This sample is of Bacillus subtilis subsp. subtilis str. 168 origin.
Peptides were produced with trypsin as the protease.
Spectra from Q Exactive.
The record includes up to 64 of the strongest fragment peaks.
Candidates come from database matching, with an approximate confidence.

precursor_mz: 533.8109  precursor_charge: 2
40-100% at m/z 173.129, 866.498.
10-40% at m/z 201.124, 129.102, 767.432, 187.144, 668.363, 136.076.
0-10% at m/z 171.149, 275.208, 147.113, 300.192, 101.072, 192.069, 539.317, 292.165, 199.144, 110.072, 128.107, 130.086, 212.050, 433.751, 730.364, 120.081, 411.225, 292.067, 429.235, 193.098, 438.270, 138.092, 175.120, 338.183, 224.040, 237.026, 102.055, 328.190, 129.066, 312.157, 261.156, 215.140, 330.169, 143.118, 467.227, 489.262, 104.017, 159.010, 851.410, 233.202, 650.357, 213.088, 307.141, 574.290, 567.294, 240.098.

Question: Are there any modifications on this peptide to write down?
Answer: No, there is none to report.

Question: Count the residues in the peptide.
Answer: Length: 9 residues.

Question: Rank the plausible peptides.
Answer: TVVVETYKK, 0.99

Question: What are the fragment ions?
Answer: 173.129 -> a2; 866.498 -> y7; 201.124 -> b2; 129.102 -> y1-H2O; 767.432 -> y6; 668.363 -> y5; 136.076 -> imm Y; 171.149 -> int VV-CO; 275.208 -> y2; 147.113 -> y1; 300.192 -> b3; 539.317 -> y4; 292.165 -> int YK; 199.144 -> int VV; 130.086 -> y1-NH3; 433.751 -> y7(2+); 429.235 -> int VVET; 438.270 -> y3; 102.055 -> imm E; 328.190 -> int VVE; 312.157 -> int VET-H2O; 261.156 -> y4-H2O(2+); 330.169 -> int VET; 650.357 -> y5-H2O

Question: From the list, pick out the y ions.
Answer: y1, y2, y3, y4, y5, y6 and y7.